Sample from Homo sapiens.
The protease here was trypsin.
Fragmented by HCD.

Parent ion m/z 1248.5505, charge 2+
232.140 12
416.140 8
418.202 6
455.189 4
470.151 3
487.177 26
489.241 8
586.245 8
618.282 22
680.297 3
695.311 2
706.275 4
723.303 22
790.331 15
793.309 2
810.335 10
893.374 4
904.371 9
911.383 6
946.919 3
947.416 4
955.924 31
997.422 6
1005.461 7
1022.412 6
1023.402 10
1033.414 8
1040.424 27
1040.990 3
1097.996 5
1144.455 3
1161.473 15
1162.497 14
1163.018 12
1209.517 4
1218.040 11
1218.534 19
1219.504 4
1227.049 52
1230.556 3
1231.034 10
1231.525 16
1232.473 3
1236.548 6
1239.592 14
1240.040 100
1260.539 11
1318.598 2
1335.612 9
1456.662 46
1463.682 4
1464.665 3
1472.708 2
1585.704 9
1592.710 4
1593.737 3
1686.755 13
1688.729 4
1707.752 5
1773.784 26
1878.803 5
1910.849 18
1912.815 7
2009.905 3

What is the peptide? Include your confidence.
(carb)-EENAVHSTEPVVQENGDEAGEGR, 99%

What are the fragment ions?
- y2, 232.140
- y4, 418.202
- y5, 489.241
- y6, 618.282
- y8, 790.331
- y9, 904.371
- y10, 1033.414
- y11, 1161.473
- y12, 1260.539
- y14, 1456.662
- y15, 1585.704
- y16, 1686.755
- y17, 1773.784
- y18, 1910.849
- y18++, 955.924
- y19, 2009.905
- y19++, 1005.461
- y21++, 1097.996
- b3, 416.140
- b4, 487.177
- b5, 586.245
- b6, 723.303
- b7, 810.335
- b8, 911.383
- b9, 1040.424
- b11, 1236.548
- b12, 1335.612
- b13, 1463.682
- b14, 1592.710
- b17, 1878.803
- y11-NH3, 1144.455
- y18-H2O++, 946.919
- y18-NH3++, 947.416
- b4-NH3, 470.151
- b6-NH3, 706.275
- b7-NH3, 793.309
- b8-H2O, 893.374
- b9-H2O, 1022.412
- b9-NH3, 1023.402
- b11-H2O, 1218.534
- b12-NH3, 1318.598
- a6, 695.311
- parent-NH3++, 1240.040
- int. HSTE, 455.189

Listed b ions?
b3, b4, b5, b6, b7, b8, b9, b11, b12, b13, b14 and b17.

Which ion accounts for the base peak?
Peak at m/z 1240.040, assigned parent-NH3++: the whole peptide after loss of ammonia.

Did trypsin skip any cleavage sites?
Zero.

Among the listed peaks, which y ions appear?
y2, y4, y5, y6, y8, y9, y10, y11, y12, y14, y15, y16, y17, y18, y19 and y21.